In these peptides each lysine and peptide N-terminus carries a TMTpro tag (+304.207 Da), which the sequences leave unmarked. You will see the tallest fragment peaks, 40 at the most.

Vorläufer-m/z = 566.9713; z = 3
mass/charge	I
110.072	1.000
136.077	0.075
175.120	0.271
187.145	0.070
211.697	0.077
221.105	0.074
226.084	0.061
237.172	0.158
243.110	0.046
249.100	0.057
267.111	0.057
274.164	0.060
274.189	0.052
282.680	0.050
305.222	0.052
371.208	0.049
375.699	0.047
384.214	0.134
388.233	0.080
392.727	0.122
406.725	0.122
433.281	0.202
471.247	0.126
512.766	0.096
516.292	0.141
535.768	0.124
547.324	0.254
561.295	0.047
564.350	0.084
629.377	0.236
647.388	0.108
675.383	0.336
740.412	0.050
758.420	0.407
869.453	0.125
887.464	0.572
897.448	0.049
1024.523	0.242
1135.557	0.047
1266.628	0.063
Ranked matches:
- QNQHEELQNVR (confidence 0.99)
PTMs: only the fixed ones; Theoretical neutral mass: 1697.8770 Da; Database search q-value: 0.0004; Neutral mass: 1697.892 Da
Peaks accounted for: 110.07 -> immonium H; 175.12 -> y1+; 243.11 -> NQ internal; 249.10 -> HE-H2O internal; 267.11 -> HE internal; 274.19 -> y2+; 371.21 -> y3-NH3+; 388.23 -> y3+; 406.73 -> b4++; 433.28 -> b1+; 471.25 -> b5++; 512.77 -> y8++; 516.29 -> y4+; 535.77 -> b6++; 547.32 -> b2+; 561.30 -> p-NH3+++; 629.38 -> y5+; 647.39 -> a3+; 675.38 -> b3+; 740.41 -> y6-H2O+; 758.42 -> y6+; 869.45 -> y7-H2O+; 887.46 -> y7+; 1024.52 -> y8+; 1135.56 -> y9-NH3+; 1266.63 -> y10+

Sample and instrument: The origin of the sample is Mus musculus. The proteins underwent trypsin digestion. Instrument: Q Exactive HF-X (fragmentation by HCD).